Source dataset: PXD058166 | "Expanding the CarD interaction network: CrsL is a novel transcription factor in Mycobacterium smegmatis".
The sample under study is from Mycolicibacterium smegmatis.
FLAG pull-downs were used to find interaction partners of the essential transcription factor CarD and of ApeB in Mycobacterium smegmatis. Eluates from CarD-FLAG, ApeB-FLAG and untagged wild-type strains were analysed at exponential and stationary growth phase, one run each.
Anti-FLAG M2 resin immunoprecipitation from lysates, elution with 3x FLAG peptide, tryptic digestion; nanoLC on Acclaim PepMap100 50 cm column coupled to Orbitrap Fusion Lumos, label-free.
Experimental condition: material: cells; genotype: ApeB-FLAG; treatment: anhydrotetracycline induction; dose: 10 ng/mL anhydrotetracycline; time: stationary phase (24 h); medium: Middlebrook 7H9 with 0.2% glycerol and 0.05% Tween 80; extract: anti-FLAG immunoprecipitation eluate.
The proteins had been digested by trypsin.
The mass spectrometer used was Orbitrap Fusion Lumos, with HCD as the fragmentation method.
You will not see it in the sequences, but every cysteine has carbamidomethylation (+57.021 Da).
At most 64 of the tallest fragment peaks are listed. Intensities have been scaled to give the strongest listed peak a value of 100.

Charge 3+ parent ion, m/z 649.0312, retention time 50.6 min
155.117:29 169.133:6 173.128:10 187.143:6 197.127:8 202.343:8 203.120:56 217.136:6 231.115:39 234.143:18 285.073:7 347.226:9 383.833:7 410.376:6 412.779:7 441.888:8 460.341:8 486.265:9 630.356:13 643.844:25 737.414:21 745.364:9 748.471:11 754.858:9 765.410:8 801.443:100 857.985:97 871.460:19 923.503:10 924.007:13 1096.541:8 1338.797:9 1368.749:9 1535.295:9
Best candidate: VMLGATITQLRDEGLLSK
Certainty: probable, 90%
Close rivals: n/a
Modifications: none; Precursor error: +0.2 ppm; Share of listed intensity explained: 59%; Source protein: Carbamoyl phosphate synthase large chain (carB, A0QWS5); Species: Mycolicibacterium smegmatis; Observed mass: 1944.072 Da
Annotated peaks: 234.14 -> y2; 347.23 -> y3; 737.41 -> y13 2+; 801.44 -> y15 2+; 857.99 -> y16 2+; 923.50 -> y17 2+; 231.12 -> b2; 203.12 -> a2; 924.01 -> y17 2+ 13C